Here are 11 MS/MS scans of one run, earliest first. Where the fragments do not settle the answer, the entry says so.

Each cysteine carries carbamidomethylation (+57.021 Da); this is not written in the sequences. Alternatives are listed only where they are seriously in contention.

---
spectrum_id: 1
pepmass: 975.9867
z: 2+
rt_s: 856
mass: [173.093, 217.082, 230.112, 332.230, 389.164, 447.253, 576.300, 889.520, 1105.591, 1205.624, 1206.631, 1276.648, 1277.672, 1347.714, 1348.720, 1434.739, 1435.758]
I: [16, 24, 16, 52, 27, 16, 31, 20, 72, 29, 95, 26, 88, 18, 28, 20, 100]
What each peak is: 332.230: y3+; 447.253: y4+; 576.300: y5+; 1205.624: y11+; 1347.714: y13+; 1434.739: y14+; 173.093: b2+; 389.164: b4+; 230.112: internal SAA; 1348.720: y13+ isotope
Peptide call: ATDTQSAATSQLTVEDGKK (good, 90%)
Mods: none; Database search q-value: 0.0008

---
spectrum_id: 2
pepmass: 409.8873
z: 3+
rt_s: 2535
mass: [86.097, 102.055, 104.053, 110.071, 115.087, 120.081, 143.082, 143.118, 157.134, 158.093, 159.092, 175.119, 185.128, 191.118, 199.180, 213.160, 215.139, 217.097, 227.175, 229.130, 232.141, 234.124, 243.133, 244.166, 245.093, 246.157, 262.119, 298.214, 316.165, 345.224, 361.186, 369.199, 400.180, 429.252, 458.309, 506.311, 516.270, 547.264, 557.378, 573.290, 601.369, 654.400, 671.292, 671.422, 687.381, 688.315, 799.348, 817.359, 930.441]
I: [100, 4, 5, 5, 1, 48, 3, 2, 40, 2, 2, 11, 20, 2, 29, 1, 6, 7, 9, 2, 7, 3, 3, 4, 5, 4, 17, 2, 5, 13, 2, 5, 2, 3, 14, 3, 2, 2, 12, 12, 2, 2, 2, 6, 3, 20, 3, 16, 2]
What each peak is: 175.119: y1+; 232.141: y2+; 369.199: y3+; 516.270: y4+; 573.290: y5+; 688.315: y6+; 817.359: y7+; 930.441: y8+; 227.175: b2+; 298.214: b3+; 158.093: y1-NH3+; 671.292: y6-NH3+; 799.348: y7-H2O+; 400.180: y7-H2O++; 199.180: a2+; 157.134: internal LA-CO; 185.128: internal LA; 215.139: internal LE-CO; 243.133: internal LE; 86.097: L/I immonium; 102.055: E immonium; 110.071: H immonium; 120.081: F immonium
Peptide call: ILALEN[+0.9840]GFHGR (firm, 99%)
Mods: deamidation on N6; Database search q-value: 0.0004

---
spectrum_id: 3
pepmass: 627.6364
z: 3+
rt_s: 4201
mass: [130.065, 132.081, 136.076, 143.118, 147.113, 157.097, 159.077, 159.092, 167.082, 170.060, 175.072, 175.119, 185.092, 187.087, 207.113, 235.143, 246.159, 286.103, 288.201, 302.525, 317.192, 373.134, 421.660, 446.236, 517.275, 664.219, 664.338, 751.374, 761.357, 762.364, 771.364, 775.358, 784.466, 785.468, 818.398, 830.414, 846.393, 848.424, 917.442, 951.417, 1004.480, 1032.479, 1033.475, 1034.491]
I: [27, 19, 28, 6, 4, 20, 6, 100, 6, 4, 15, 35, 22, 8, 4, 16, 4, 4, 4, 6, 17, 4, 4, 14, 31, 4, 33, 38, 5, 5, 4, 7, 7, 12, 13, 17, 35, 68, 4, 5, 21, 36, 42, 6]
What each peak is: 175.119: y1+; 246.159: y2+; 317.192: y3+; 446.236: y4+; 517.275: y5+; 664.338: y6+; 751.374: y7+; 848.424: y8+; 1034.491: y9+; 775.358: b7+; 846.393: b8+; 1032.479: b9+; 830.414: y8-H2O+; 286.103: b3-H2O+; 373.134: b4-H2O+; 175.072: a2+; 818.398: a8+; 1004.480: a9+; 157.097: internal PS-CO; 167.082: internal PS-H2O; 185.092: internal PS; 159.092: W immonium; 1033.475: b9+ isotope
Peptide call: DSTSLRDAWPSFAEAAR at M+1 (firm, 99%)
Mods: none; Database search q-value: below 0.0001

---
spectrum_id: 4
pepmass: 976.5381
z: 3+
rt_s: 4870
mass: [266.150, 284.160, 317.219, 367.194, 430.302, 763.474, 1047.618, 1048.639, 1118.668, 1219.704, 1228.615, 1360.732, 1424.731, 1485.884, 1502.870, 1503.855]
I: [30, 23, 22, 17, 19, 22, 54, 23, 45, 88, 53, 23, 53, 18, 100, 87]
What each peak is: 317.219: y3+; 430.302: y4+; 763.474: y7+; 1047.618: y10+; 1118.668: y11+; 1219.704: y12+; 1502.870: y15+; 1228.615: b10+; 1424.731: b12+; 1360.732: b12-CH4SO+; 266.150: internal VPS-H2O; 284.160: internal VPS
Peptide call: IFQM[+15.9949]HANKEIPVPSVTAGNIYAVIGLK at M+1 (good, 90%)
Mods: oxidation on M4; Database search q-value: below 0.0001

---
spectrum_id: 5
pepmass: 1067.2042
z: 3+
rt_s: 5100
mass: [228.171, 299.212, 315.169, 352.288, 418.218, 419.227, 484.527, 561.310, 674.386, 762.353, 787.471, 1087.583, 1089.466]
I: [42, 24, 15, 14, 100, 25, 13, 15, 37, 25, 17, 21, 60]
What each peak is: 418.218: y3+; 762.353: y7+; 1089.466: y10+; 228.171: b2+; 299.212: b3+; 561.310: b5+; 674.386: b6+; 787.471: b7+; 1087.583: b10+; 315.169: internal KAD
Peptide call: VKADFILANDPDADRLAVAIPDDSAADGWR at M+2 (good, 85%); alternatively VKADFILANDPDADRLAVAIPDDSAEGGWR at M+2 (speculative, 5%)
More than one sequence is compatible with the scan.
Mods: none

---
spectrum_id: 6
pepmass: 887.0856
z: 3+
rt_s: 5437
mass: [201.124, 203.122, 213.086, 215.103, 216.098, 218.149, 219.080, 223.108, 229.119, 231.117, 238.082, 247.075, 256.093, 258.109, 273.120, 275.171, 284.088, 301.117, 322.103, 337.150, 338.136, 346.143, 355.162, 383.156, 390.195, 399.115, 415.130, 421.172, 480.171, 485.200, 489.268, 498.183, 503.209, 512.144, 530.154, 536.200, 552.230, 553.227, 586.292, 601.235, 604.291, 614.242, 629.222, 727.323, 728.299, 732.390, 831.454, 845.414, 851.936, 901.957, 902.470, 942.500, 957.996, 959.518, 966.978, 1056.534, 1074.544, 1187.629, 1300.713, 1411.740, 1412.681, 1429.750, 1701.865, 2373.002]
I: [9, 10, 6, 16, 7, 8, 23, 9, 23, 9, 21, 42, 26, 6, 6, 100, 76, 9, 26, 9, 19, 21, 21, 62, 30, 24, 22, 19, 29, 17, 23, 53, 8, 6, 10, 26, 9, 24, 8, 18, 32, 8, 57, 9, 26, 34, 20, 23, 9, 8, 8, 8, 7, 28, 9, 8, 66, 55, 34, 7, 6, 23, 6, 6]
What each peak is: 218.149: y2+; 275.171: y3+; 390.195: y4+; 489.268: y5+; 604.291: y6+; 732.390: y7+; 831.454: y8+; 959.518: y9+; 1074.544: y10+; 1187.629: y11+; 1300.713: y12+; 1429.750: y13+; 1701.865: y16+; 901.957: y17++; 284.088: b3+; 383.156: b4+; 498.183: b5+; 629.222: b6+; 728.299: b7+; 201.124: y2-NH3+; 942.500: y9-NH3+; 1056.534: y10-H2O+; 1411.740: y13-H2O+; 480.171: b5-H2O+; 256.093: a3+; 355.162: a4+; 203.122: internal MV-CO; 215.103: internal VD; 216.098: internal SQ; 219.080: internal DM-CO; 229.119: internal EV; 231.117: internal MV; 247.075: internal DM; 258.109: internal QE; 273.120: internal GSQ; 346.143: internal VDM
Peptide call: N[-17.0265]GEVDMVETGSQELIDQVKDVDGAK (fair, 70%)

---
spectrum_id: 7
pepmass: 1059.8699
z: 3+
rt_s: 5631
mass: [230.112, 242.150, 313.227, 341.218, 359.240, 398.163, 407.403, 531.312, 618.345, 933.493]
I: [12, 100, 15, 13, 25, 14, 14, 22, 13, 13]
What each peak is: 359.240: y3+; 242.150: b3+; 341.218: b4+; 230.112: internal AAS
Peptide call: AVAVEDATSGAASAAAAGFATVVGVDRGTGADALR at M+2 (tentative, 60%)

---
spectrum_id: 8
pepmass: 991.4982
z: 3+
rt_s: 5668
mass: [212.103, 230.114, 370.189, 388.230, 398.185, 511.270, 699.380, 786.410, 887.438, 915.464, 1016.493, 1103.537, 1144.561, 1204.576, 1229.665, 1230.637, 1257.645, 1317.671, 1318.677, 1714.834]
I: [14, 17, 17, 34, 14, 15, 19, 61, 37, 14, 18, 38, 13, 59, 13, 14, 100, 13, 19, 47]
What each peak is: 388.230: y4+; 699.380: y7+; 786.410: y8+; 915.464: y9+; 1016.493: y10+; 1103.537: y11+; 1204.576: y12+; 1317.671: y13+; 1714.834: y17+; 887.438: b8+; 1144.561: b10+; 1257.645: b11+; 212.103: internal PGG; 398.185: internal PGGW; 511.270: internal PGGWL; 1318.677: y13+ isotope
Peptide call: TREPFAGQWALPGGWLTSTESPVDAAAR at M+1 (good, 90%)
Mods: none; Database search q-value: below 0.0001

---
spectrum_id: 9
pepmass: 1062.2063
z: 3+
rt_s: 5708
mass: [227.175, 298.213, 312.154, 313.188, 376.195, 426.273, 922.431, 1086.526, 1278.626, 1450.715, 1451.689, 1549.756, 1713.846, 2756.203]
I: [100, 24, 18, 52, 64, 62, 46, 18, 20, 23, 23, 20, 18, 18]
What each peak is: 376.195: y3+; 922.431: y8+; 1278.626: y11+; 1450.715: y13+; 1549.756: y14+; 227.175: b2+; 298.213: b3+; 426.273: b4+; 312.154: internal PDV; 313.188: internal LAQ
Peptide call: LLAQLTSNTAPDVFYVGDDKIGQFVDSNR at M+1 (good, 85%)
Mods: none; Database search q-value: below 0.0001

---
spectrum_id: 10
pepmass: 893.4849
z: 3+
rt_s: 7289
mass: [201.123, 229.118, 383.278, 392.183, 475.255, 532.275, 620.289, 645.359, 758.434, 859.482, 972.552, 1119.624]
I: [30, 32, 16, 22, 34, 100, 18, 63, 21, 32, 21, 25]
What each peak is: 475.255: y5+; 532.275: y6+; 645.359: y7+; 758.434: y8+; 859.482: y9+; 1119.624: y11+; 229.118: b2+; 392.183: b3+; 620.289: b5+; 201.123: a2+
Peptide call: VEYVEKQPTLEEIFLTLIGPSSGK at M+1 (good, 90%)
Mods: none; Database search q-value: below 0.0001

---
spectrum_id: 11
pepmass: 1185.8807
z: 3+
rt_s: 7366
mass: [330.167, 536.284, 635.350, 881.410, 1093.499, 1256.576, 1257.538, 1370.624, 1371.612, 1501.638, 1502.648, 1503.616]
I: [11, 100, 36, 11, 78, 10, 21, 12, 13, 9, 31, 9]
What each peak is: 536.284: y4+; 635.350: y5+; 881.410: y7+; 1093.499: y9+; 1256.576: y10+; 1370.624: y11+; 1501.638: y12+; 330.167: b3+; 1502.648: y12+ isotope
Peptide call: TLDFEQEVLSVGDFQGTSVMNYPDMDVPYTR at M+2 (fair, 80%); alternatively TLDFEQEVLSVGDFQGTSVMN[+0.9840]YPDMDVPYTR at M+1 (speculative, 5%)
The 1 Da shift has two readings: isotope or deamidation.

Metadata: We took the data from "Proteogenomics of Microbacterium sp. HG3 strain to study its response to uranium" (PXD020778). Source species: Microbacterium sp. The study examines the proteome of Microbacterium sp. HG3 exposed to 10 µM uranyl nitrate compared with unexposed control cultures. Samples were taken 30 min, 4 h and 24 h after exposure, and spectra were searched against a protein database derived from the strain's complete genome. The peptides come from proteins digested with trypsin. Measurements were performed with Q Exactive HF as the instrument.